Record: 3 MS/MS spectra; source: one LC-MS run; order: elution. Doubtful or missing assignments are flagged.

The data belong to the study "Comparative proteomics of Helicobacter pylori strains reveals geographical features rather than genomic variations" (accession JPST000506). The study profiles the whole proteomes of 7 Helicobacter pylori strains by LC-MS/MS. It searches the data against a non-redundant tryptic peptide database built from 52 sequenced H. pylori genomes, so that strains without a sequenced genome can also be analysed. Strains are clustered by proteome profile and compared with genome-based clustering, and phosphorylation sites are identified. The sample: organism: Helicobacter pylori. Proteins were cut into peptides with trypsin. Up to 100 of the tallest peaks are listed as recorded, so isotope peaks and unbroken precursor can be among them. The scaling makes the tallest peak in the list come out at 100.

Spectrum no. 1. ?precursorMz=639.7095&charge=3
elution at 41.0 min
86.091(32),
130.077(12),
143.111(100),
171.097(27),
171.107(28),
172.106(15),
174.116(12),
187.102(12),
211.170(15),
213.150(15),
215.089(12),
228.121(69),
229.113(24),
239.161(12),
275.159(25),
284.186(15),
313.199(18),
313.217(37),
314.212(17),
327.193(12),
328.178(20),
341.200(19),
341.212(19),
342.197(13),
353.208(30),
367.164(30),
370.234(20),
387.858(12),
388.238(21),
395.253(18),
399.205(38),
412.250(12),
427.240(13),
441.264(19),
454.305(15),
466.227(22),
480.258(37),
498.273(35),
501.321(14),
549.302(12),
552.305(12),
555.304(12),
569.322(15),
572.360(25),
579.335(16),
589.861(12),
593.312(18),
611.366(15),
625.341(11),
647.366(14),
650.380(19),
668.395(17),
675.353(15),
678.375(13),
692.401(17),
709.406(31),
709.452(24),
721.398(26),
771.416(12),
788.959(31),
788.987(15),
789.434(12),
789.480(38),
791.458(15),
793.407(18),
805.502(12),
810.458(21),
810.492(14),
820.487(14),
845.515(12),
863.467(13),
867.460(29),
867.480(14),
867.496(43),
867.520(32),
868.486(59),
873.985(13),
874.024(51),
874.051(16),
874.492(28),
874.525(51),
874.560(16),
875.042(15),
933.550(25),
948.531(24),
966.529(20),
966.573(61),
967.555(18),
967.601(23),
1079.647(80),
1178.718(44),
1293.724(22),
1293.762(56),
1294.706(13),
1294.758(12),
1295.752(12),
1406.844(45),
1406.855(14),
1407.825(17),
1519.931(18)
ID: AVGLGLVDVLIGTHAILGAK (good, 90%)
Formula: C88H153N23O24 | Calculated monoisotopic mass: 1916.1459 Da | Share of listed intensity explained: 19% | Precursor neutral mass: 1916.107 Da | Stretches of unproven order: A1-V2, V7-I11, I16-K20
What each peak is: 171.107 b2; 313.217 a4; 341.212 b4; 501.321 y5; 572.360 y6; 692.401 y7-NH3; 709.452 y7; 788.987 y16²⁺; 810.492 y8; 845.515 y17²⁺; 867.496 y9; 874.024 y18²⁺; 874.525 y18²⁺ iso1; 875.042 y18²⁺ iso2; 1406.844 y14; 1407.825 y14 iso1; 1519.931 y15

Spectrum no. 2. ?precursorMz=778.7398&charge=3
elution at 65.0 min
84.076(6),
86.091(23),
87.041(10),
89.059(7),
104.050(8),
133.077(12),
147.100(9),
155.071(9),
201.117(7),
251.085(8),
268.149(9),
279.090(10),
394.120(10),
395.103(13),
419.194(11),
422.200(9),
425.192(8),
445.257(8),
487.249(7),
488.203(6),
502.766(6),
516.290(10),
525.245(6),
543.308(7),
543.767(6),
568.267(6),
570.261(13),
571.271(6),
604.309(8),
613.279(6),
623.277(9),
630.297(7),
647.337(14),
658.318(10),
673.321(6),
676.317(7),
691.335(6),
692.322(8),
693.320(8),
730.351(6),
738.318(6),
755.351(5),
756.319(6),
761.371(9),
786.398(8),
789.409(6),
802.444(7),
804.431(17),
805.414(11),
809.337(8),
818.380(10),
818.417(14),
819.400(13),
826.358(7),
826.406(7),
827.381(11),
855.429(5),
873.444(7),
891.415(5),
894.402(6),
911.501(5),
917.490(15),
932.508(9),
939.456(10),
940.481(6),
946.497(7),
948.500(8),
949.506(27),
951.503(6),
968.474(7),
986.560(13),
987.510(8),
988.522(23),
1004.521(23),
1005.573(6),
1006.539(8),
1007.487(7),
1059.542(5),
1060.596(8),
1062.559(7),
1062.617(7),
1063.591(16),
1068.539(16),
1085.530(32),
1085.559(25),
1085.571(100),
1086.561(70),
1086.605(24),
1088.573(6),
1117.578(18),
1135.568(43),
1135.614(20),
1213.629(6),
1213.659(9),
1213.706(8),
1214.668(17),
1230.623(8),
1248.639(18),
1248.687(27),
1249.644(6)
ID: KLGSMSSLISMIPGLGNMANALK selected as M+1 (good, 90%)
Formula: C100H177N27O30S3 | Calculated monoisotopic mass: 2332.2317 Da | Share of listed intensity explained: 46% | Precursor neutral mass: 2333.198 Da (M+1 peak) | Stretches of unproven order: K1-S6, G14-L15, N20-K23
What each peak is: 104.050 imm. M; 419.194 int MSSL; 445.257 y4; 502.766 b10²⁺; 516.290 y5; 543.308 y11²⁺; 570.261 int PGLGNM; 571.271 int PGLGNM iso1; 604.309 b6; 630.297 y6-NH3; 647.337 y6; 673.321 b7-H2O; 691.335 b7; 761.371 y7; 786.398 b8-H2O; 804.431 b8; 818.417 y8; 917.490 b9; 986.560 b10-H2O; 987.510 b10-NH3; 988.522 y10; 1004.521 b10; 1068.539 y11-NH3; 1085.559 b22-NH3²⁺; 1085.571 y11; 1086.561 y11 iso1; 1117.578 b11-H2O; 1135.568 b11; 1230.623 b12-H2O; 1248.687 b12

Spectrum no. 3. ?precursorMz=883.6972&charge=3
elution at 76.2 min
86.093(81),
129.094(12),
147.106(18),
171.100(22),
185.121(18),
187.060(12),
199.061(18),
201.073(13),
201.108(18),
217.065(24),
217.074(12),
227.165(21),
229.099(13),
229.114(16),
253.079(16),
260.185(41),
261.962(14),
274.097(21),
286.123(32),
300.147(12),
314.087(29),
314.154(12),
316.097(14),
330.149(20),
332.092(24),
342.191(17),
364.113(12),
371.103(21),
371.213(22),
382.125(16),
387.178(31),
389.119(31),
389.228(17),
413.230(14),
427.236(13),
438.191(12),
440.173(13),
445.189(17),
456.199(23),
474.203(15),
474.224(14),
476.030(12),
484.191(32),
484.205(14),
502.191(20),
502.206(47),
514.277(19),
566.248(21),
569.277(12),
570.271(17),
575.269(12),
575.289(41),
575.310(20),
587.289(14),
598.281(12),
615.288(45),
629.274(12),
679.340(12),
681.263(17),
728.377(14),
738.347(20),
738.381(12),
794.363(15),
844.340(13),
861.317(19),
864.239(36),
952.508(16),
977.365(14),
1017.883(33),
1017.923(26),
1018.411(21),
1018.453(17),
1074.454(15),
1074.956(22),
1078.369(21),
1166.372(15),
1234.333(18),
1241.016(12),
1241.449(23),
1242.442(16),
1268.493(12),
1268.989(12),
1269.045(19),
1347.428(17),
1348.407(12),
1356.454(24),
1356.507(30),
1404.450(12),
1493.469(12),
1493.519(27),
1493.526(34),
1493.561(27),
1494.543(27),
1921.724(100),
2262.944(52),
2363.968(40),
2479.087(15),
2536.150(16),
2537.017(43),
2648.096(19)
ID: GLDTAVDMEDFFDEVLDDEAM[Oxidation]QK (tentative, 45%); or GLDTAVDM[Oxidation]EDFFDEVLDDEAMQK (speculative, 15%)
Precursor neutral mass: 2648.070 Da
What each peak is, taking the likeliest candidate: 387.178 b4; 474.203 y8-H2O²⁺; 2262.944 y19; 2363.968 y20; 2479.087 y21